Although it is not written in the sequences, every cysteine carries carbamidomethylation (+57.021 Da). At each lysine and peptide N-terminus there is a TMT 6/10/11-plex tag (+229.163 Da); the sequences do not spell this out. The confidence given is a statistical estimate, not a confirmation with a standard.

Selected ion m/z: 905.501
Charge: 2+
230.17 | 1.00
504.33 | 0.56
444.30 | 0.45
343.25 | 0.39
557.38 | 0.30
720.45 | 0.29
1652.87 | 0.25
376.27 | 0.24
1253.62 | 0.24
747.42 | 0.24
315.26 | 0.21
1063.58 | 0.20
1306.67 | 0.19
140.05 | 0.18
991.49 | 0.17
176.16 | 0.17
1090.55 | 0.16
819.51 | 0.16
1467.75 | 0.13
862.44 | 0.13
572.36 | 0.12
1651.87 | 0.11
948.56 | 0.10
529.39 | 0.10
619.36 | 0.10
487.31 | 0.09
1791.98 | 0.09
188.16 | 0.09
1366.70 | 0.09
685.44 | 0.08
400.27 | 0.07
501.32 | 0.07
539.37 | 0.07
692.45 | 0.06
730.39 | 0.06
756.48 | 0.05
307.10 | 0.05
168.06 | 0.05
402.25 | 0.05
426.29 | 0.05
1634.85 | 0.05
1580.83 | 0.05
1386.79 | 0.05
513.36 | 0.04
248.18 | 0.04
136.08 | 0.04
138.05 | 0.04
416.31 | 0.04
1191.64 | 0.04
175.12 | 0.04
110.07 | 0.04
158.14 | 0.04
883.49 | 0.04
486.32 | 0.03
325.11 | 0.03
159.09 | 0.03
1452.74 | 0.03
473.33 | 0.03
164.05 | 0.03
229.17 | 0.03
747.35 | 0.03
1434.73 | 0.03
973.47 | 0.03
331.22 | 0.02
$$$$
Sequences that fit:
- LTIYVEDQDQK, 0.99
Mods: only the fixed ones
Formula: C75[13C]8H134N16[15N]2O26
Explained intensity: 74%
Bonds covered: 10 of 10
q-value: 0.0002
Order taken from the database: none
Interpreted peaks: Imm-Y (136.08), intact tag (230.17), a1 (315.26), b1 (343.25), y1 (376.27), a2 (416.31), b2-H2O (426.29), b2 (444.30), y2-H2O (486.32), y2-NH3 (487.31), y2 (504.33), a3 (529.39), b3-H2O (539.37), b3 (557.38), y3 (619.36), a4 (692.45), b4 (720.45), y4-NH3 (730.39), y4 (747.42), b5 (819.51), y5 (862.44), b6 (948.56), y6-H2O (973.47), y6 (991.49), b7 (1063.58), y7 (1090.55), b8 (1191.64), y8 (1253.62), b9 (1306.67), y9 (1366.70), b10 (1434.73), y10 (1467.75)

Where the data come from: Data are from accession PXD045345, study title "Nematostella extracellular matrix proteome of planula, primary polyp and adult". The biological source of the sample is Nematostella vectensis. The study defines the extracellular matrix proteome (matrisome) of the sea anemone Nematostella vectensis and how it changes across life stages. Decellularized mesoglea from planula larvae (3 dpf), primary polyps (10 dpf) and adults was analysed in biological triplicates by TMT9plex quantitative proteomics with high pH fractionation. Protein digestion was performed with trypsin. Data acquired on Q Exactive.